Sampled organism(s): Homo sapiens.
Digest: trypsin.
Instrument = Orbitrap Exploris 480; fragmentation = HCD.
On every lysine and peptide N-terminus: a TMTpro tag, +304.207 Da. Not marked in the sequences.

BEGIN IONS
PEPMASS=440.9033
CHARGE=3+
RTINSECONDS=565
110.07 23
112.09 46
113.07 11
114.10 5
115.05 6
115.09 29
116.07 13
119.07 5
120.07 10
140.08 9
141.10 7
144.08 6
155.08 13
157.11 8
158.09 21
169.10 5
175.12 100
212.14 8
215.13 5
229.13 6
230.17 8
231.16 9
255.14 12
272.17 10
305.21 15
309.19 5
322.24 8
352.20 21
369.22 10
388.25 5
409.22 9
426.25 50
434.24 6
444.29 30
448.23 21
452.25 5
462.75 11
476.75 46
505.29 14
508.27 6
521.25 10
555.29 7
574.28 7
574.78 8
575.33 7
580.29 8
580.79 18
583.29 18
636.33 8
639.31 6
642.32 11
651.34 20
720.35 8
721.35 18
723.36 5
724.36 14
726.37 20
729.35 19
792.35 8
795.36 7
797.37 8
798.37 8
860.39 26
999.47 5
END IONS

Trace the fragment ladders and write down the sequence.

The 3+ precursor ion, m/z 440.9033, has neutral mass 1319.688 Da.

Take water plus a proton (19.018) as the start and read the y series from the C-terminus:
y1 175.12: +156.10 = R
y2 272.17: +97.05 = P
y3 369.22: +97.05 = P
y4 426.25: +57.03 = G
y5 555.29: +129.04 = E
y6 642.32: +87.03 = S
y7 729.35: +87.03 = S
y8 860.39: +131.04 = M
Remainder from the last y ion to MH+: 460.31 = R with the terminal +304.21

Peptide match RMSSEGPPR; calc. mass 1319.694 Da.

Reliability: 99%
Fragment ions:
175.12 y1
426.25 y4
112.09 imm(R-NH3)
476.75 b6++
860.39 y8
448.23 b5++
158.09 y1-NH3
352.20 y3-NH3
729.35 y7
305.21 intact tag
155.08 int(GP)
255.14 y2-NH3
642.32 y6
272.17 y2
369.22 y3
231.16 b1++
409.22 y4-NH3
157.11 y1-H2O
575.33 b2-NH3
555.29 y5